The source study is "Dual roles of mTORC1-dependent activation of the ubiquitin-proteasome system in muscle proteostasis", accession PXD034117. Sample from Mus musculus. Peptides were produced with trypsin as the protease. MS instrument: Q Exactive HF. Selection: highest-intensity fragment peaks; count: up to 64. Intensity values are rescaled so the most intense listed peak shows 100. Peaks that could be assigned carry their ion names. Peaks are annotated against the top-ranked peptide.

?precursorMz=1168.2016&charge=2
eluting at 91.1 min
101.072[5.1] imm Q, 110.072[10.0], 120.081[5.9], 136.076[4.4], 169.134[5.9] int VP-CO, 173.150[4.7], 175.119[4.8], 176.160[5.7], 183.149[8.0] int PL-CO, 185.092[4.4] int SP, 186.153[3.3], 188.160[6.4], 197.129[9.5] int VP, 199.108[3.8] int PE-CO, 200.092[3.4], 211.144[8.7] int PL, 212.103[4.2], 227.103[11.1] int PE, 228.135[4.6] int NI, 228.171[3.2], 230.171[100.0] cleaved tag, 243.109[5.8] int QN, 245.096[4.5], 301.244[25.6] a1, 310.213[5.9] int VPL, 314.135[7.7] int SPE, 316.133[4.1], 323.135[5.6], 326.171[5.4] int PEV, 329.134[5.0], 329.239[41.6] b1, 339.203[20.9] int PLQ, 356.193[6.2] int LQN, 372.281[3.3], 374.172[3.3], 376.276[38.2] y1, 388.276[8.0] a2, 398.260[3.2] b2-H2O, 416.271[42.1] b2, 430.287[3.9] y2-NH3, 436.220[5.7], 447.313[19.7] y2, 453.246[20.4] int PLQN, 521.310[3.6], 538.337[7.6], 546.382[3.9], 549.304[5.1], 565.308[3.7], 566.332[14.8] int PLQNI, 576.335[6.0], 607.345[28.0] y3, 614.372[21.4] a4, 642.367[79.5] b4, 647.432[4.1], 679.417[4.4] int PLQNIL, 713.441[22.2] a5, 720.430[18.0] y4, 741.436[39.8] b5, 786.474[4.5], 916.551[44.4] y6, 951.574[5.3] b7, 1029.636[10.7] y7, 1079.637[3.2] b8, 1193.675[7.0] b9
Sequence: (+229.16)-VSPEVPLQNILPVIC(+57.02)AK(+229.16) [confident]
Mass error: +5.8 ppm
Matched intensity: 85%
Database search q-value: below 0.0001
From protein: Protein cordon-bleu (Cobl, Q5NBX1)
Location: 171-187
Protein's organism: Mus musculus
Neutral mass: 2334.389 Da
Apparently also in the isolation window: (+229.16)-QFAPIHAEAPEFIEM(+15.99)SVEQEILVTGIK(+229.16) (3+, m/z 1167.64): y3 546.382, b3 576.335, y4 647.432, b5 786.474